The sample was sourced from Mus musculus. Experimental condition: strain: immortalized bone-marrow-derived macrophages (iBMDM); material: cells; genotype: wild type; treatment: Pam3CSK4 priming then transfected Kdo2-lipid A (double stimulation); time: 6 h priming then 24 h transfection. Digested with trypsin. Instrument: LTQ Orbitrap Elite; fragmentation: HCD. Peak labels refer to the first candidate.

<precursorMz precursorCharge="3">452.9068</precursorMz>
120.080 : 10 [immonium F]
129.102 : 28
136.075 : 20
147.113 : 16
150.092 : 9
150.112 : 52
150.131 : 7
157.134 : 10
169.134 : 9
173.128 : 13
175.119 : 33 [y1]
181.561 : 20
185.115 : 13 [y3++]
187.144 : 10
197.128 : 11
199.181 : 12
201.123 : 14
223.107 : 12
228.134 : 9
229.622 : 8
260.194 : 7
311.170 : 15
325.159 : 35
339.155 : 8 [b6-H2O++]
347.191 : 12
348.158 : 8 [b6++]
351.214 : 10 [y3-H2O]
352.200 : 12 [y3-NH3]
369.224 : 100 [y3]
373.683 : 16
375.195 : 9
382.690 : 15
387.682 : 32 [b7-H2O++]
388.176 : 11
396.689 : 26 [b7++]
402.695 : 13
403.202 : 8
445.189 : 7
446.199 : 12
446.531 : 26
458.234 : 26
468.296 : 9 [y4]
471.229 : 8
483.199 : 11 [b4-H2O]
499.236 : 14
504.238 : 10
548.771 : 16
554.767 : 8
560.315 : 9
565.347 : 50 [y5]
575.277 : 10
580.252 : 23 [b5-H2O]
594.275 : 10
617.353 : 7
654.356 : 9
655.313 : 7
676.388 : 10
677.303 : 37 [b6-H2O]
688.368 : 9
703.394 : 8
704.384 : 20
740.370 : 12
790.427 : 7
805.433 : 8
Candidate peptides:
  ESFHPPPPVPPR	high
Modified residues: none
Monoisotopic mass: 1355.6986 Da
Precursor error: -0.0 ppm
Explained intensity: 37%
Cleavages seen: 5 of 11
Stretches of unproven order: E1-P6